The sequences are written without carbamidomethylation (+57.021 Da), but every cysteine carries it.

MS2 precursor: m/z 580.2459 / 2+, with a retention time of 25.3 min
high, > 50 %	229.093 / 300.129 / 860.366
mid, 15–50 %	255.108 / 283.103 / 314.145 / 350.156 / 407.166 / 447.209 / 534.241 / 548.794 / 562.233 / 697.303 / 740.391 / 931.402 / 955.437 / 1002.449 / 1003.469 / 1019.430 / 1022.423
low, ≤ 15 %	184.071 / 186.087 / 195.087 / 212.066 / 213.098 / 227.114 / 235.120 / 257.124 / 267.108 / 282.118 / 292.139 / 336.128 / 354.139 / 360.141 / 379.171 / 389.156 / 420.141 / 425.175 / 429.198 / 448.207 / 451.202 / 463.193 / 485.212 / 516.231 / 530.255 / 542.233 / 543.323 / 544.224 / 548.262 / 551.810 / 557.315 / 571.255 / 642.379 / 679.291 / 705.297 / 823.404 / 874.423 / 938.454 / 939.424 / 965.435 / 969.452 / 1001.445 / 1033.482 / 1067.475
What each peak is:
y2 213.098
y3 350.156
y4 447.209
y5 534.241
y6 697.303
y7 860.366
y8 931.402
y9 1002.449
b2 229.093
b3 300.129
b4 463.193
y2-H2O 195.087
y4-H2O 429.198
y5-H2O 516.231
y6-H2O 679.291
b2-NH3 212.066
b3-H2O 282.118
b3-NH3 283.103
internal PH 235.120
internal PHG 292.139
internal SPHG 379.171
internal YSPH 485.212
Rank 1: (carb)-NAAYYSPHGH, probability 0.99
Calculated mass: 1158.4843 Da; Error: -6.1 ppm; Bond coverage: 8 of 9; Order taken from the database: G9-H10

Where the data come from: Organism(s): Homo sapiens. The sample: strain: BT-474; material: cultured breast cancer cells; extract: full proteome, hydrophilic strong anion exchange fractionation; fraction: 17. Fragmentation by HCD.